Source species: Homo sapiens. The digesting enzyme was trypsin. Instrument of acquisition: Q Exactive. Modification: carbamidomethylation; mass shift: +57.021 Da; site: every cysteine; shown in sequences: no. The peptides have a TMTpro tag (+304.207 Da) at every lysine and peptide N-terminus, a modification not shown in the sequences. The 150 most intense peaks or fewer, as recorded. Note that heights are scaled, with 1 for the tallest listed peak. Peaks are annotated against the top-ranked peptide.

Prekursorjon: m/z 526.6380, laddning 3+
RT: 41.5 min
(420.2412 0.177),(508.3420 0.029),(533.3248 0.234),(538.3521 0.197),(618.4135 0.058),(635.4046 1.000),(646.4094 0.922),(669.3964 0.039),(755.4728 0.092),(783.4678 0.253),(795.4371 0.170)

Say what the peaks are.
b1 = 420.2412, b2 = 533.3248, y2 = 538.3521, a3 = 618.4135, y3 = 635.4046, b3 = 646.4094, a4 = 755.4728, b4 = 783.4678, y4 = 795.4371

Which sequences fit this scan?
DLLHCPSK
Est. probability: 99%